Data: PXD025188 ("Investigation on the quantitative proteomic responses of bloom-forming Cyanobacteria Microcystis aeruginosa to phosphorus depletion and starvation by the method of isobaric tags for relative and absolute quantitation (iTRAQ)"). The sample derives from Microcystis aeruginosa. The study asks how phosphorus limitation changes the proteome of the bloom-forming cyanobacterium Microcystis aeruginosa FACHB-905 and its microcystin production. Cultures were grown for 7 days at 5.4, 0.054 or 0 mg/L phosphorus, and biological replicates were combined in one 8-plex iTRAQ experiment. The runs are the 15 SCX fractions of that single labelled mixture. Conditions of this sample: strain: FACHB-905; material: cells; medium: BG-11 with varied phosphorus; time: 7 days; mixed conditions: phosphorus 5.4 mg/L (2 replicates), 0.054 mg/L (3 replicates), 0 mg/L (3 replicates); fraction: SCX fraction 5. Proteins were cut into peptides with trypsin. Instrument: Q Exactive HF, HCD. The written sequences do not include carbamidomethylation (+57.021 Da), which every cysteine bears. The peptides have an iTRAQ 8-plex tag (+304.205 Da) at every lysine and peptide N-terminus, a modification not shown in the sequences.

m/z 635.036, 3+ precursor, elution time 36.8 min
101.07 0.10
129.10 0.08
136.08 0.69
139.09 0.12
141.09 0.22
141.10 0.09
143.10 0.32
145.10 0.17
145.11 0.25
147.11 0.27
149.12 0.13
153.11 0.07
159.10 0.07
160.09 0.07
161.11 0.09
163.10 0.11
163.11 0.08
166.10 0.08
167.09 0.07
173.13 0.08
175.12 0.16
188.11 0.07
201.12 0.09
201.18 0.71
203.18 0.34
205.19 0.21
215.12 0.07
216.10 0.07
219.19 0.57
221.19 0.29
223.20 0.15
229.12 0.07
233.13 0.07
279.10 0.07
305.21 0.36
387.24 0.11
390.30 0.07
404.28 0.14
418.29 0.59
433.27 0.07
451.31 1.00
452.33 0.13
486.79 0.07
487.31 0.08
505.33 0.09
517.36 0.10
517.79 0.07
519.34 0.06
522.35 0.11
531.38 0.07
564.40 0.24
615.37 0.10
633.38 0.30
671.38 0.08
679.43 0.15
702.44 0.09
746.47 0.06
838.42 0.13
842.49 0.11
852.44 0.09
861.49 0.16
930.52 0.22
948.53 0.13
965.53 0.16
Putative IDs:
#1 ISQIDSLYDLK	very strong
PTMs: only the fixed ones | Chemical formula: C72[13C]14H143N19[15N]2O26 | Calculated monoisotopic mass: 1902.0924 Da | Intensity explained: 39% | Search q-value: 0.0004 | Source protein: Uncharacterized protein (MAE_06660, B0JPH7) | Location: 108-118 | Protein's organism: Microcystis aeruginosa | Stretches of unproven order: none
Peak annotations: {"y1": 451.31, "y2": 564.40, "y3": 679.43, "y4": 842.49, "b1": 418.29, "b2": 505.33, "b3": 633.38, "b4": 746.47, "b5": 861.49, "b6": 948.53, "b3-H2O": 615.37, "b6-H2O": 930.52, "a1": 390.30, "Imm-Q": 101.07, "Imm-Y": 136.08, "intact tag": 305.21}